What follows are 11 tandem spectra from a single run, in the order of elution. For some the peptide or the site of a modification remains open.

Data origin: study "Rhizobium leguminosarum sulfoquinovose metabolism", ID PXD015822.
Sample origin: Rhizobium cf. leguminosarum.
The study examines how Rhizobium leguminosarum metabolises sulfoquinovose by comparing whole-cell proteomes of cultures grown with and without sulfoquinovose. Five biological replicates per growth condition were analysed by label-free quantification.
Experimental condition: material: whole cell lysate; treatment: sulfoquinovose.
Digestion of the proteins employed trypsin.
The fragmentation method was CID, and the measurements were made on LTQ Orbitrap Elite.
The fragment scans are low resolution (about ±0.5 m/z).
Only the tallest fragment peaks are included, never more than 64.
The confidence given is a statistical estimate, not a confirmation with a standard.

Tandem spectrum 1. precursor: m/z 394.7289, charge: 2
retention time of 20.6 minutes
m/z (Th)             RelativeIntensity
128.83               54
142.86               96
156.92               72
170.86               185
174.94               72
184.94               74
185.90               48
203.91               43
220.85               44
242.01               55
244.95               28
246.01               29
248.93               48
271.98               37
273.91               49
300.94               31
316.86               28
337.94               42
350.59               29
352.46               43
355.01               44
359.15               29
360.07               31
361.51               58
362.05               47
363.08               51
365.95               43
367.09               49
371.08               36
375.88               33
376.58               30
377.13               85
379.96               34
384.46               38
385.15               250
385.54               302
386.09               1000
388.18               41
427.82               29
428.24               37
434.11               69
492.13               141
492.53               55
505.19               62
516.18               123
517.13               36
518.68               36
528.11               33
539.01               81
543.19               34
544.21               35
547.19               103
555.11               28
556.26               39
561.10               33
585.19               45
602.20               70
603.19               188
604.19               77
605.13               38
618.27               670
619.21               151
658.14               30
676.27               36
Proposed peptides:
1) AVALAESK (confidence 0.75)
Annotation: b2 170.86 | b3 242.01 | y3 363.08 | prec-H2O++ 386.09 | y4 434.11 | y5 547.19 | y6 618.27 | y6 iso1 619.21

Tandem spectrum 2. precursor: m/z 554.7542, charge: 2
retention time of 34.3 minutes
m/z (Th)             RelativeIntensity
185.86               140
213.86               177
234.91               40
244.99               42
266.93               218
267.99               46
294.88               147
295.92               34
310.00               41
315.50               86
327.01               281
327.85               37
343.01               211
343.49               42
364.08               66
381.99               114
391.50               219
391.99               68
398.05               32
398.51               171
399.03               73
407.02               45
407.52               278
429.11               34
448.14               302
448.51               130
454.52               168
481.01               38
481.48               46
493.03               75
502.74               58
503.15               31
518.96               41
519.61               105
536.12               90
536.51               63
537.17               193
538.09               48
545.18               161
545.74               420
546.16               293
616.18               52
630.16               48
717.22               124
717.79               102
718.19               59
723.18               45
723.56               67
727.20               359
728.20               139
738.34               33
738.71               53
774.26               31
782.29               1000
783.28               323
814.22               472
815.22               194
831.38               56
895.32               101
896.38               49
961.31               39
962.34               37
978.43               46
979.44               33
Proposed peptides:
1) FFSPHC(+57.02)WK (confidence 0.85)
Precursor mass error: -2.0 ppm | Order taken from the database: C6-K8
Annotation: a2 266.93 | b2 294.88 | y4++ 315.50 | b3 381.99 | y6++ 407.52 | y3 493.03 | prec-H2O++ 545.74 | b5 616.18 | y4 630.16 | y5 727.20 | y5 iso1 728.20 | y6 814.22 | y6 iso1 815.22 | y7 961.31

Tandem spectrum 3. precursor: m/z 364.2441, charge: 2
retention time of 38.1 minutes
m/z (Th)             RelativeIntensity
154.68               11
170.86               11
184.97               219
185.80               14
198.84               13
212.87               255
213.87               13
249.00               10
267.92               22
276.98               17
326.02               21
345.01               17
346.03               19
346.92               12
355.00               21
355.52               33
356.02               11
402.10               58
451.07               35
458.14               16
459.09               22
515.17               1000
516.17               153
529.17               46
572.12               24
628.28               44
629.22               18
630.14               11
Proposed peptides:
1) IVIGGLR (confidence 0.30)
Annotation: a2 184.97 | b2 212.87 | b3 326.02 | y3 345.01 | y4 402.10 | y5 515.17 | y5 iso1 516.17

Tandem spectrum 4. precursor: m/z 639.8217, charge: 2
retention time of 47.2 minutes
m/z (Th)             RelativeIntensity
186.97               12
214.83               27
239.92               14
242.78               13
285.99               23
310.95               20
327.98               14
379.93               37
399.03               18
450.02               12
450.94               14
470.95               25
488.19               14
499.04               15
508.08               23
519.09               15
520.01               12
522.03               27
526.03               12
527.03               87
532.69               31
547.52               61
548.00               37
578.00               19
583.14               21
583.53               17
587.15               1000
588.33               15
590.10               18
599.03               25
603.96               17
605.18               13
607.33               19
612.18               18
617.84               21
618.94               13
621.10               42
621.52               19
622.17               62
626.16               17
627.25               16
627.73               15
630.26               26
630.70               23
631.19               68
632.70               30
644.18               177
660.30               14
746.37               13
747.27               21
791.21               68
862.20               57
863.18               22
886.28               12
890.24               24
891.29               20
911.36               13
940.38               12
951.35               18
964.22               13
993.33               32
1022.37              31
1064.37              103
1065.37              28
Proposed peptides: unknown

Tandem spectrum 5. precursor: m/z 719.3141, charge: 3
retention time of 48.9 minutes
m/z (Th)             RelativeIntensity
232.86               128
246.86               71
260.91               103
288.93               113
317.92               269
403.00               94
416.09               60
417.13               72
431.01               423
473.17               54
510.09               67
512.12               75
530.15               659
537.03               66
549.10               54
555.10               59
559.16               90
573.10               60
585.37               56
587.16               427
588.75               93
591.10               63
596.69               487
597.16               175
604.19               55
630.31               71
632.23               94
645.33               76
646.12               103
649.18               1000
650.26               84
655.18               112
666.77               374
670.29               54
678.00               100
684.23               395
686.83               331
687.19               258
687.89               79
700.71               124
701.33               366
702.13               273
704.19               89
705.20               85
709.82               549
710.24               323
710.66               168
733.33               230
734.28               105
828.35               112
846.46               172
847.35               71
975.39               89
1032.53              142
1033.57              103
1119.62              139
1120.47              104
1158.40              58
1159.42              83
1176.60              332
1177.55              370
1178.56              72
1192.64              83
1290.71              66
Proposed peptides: not identified

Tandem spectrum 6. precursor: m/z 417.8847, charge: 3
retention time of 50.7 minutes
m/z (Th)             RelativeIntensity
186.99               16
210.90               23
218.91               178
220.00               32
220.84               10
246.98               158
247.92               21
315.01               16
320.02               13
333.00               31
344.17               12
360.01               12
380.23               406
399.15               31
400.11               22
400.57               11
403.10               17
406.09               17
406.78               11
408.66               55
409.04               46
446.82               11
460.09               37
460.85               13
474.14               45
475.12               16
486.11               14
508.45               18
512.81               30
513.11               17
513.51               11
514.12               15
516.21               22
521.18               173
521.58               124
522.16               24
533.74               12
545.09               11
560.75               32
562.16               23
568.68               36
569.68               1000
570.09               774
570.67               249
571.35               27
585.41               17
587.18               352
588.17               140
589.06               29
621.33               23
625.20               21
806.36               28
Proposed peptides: unassigned

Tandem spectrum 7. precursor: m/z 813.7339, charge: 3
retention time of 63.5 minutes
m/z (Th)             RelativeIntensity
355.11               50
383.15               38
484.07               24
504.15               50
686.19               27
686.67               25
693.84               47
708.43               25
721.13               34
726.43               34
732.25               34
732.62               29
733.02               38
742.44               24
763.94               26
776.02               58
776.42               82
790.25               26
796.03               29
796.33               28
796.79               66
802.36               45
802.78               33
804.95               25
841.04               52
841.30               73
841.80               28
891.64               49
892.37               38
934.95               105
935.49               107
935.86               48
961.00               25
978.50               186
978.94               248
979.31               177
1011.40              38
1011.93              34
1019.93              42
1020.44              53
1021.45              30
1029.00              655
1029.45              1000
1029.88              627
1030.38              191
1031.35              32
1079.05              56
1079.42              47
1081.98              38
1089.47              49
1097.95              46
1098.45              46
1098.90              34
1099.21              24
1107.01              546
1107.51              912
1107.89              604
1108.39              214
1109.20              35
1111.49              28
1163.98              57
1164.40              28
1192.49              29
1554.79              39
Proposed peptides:
1) ILGVTSSTAQESYANHLYPEMK (confidence 0.99)
Precursor mass error: +0.4 ppm | Order taken from the database: G3-V4, A9-Y18, P19-K22
Annotation: b4 383.15 | y4 504.15 | y21+++ 776.42 | y14++ 841.04 | y15++ 891.64 | y16++ 934.95 | y17++ 978.94 | y18++ 1029.45 | y20++ 1107.01

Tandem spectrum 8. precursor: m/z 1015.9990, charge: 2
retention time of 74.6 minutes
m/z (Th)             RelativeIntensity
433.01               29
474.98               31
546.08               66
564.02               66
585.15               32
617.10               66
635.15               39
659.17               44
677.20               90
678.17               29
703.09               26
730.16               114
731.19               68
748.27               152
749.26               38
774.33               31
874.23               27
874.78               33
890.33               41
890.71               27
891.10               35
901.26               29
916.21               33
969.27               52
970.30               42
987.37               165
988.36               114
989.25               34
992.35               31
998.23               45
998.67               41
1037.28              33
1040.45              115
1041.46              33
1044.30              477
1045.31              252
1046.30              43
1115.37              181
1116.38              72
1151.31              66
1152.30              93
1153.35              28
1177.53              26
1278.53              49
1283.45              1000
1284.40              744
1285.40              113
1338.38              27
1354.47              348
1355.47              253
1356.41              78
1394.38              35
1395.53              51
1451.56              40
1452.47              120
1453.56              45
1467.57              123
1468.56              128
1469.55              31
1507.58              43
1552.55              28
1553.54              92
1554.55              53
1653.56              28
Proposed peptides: unknown

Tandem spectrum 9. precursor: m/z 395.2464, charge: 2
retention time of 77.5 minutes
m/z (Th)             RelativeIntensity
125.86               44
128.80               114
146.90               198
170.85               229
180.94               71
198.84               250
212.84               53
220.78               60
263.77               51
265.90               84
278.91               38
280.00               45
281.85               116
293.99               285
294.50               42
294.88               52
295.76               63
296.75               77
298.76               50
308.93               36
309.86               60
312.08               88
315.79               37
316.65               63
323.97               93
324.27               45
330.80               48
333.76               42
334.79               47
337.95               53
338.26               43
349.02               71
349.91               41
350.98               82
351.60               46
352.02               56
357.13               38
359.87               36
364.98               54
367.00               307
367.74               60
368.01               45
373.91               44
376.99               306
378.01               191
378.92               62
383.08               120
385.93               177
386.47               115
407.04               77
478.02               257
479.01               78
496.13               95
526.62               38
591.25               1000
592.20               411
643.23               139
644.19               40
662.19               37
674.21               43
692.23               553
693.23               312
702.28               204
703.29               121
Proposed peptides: no reliable match

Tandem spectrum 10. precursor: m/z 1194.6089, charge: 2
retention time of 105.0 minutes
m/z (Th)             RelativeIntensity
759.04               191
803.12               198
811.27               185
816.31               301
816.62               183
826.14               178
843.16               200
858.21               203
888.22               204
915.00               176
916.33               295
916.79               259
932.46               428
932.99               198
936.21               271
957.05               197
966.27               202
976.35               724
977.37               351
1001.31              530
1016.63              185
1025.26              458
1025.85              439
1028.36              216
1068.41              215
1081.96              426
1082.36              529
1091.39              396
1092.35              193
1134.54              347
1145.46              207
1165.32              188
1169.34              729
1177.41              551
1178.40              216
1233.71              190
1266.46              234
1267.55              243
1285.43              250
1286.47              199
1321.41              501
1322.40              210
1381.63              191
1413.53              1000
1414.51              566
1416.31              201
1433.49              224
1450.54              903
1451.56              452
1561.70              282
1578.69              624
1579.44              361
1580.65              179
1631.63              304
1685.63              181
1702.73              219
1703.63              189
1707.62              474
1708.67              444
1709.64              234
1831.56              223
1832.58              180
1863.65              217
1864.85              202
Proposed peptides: no confident match

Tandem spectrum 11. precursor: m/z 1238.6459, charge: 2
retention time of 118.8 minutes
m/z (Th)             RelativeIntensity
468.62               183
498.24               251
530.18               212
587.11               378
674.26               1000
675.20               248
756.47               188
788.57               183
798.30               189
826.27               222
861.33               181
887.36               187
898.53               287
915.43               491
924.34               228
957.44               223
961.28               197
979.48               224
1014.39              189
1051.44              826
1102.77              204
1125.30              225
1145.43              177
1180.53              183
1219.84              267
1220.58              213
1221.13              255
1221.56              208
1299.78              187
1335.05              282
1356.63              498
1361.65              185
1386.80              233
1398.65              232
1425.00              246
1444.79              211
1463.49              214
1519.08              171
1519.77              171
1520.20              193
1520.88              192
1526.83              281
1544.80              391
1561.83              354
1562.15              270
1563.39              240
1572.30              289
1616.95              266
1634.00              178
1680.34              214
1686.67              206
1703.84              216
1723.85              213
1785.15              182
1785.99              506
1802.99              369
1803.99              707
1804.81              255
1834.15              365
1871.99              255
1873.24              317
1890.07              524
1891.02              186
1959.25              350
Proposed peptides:
1) TVSELISNIYDNLVQLSPDDLK (confidence 0.30)
2) TVSELISNLYDNLVQLSPDDLK (confidence 0.30)
3) TVSELLSNLYDNLVQLSPDDLK (confidence 0.30)
Annotation for the first candidate: b5 530.18 | y5 587.11 | y6 674.26 | y6 iso1 675.20 | b8-H2O 826.27 | y8-NH3 898.53 | y8 915.43 | b9 957.44 | y9 1014.39 | b10-H2O 1102.77 | y12 1356.63 | b13-H2O 1444.79 | y13 1519.77 | b14-NH3 1544.80 | b14 1561.83 | b16-NH3 1785.99 | b16 1802.99 | y16 1834.15 | b17-H2O 1871.99 | b17 1890.07 | b17 iso1 1891.02